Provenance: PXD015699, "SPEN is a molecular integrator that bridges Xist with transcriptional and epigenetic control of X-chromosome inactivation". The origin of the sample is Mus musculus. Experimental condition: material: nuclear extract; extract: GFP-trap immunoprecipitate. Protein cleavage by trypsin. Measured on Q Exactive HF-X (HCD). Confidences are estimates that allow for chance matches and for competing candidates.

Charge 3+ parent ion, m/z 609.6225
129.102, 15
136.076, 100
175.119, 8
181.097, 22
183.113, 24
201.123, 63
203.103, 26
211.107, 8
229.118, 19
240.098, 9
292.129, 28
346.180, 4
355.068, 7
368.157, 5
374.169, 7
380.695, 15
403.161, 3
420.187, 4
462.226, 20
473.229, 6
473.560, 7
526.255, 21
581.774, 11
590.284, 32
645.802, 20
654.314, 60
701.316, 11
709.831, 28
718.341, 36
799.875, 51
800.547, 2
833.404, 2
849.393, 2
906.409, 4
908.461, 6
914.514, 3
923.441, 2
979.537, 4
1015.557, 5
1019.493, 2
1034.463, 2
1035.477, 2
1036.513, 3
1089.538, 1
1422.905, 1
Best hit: EVYQQQQYGSGGRGNR
Confidence in the match: very strong
Also possible: n/a
PTMs: none
Molecular formula: C75H115N27O27
Calculated monoisotopic mass: 1825.8456 Da
Precursor error: +0.1 ppm
Bond coverage: 9 of 15
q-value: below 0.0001
Precursor neutral mass: 1825.846 Da
Identified fragments:
| m/z | ion |
|---|---|
| 136.076 | Imm-Y |
| 201.123 | a_2 |
| 654.314 | y_12++ |
| 799.875 | y_14++ |
| 718.341 | y_13++ |
| 590.284 | y_11++ |
| 292.129 | int. YQ |
| 709.831 | y_13-NH3++ |
| 526.255 | y_10++ |
| 462.226 | y_9++ |
| 645.802 | y_12-NH3++ |
| 229.118 | b_2 |
| 380.695 | y_8++ |
| 581.774 | y_11-NH3++ |
| 175.119 | y_1 |
| 211.107 | b_2-H2O |
| 374.169 | b_3-H2O |
| 346.180 | y_3 |
| 420.187 | int. YQQ |
| 906.409 | y_9-NH3 |
| 923.441 | y_9 |